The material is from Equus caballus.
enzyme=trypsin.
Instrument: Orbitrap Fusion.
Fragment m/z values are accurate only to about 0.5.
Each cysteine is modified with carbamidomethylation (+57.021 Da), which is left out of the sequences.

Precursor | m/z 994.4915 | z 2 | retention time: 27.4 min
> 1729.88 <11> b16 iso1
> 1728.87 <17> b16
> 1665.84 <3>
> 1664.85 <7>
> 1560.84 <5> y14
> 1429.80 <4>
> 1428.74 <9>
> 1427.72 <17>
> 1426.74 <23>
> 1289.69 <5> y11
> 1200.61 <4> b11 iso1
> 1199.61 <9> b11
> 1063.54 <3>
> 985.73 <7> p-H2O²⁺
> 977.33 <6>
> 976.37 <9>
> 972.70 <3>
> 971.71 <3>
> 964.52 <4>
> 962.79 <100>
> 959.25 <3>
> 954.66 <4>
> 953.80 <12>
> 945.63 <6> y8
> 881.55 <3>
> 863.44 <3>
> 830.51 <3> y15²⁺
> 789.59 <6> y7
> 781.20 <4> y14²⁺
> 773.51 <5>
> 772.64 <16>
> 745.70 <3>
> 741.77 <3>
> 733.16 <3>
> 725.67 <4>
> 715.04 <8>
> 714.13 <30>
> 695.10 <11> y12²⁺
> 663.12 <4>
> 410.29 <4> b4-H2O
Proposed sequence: QAT[+27.9949]VGDVNTERP[+15.9949]GMLDLK
Conf.: 25%
Other possibilities: QAT[+27.9949]VGDVNTERPGM[+15.9949]LDLK (confidence 10%); another sequence or form (confidence 65%)
The fragments leave the site open.
Measured neutral mass: 1986.968 Da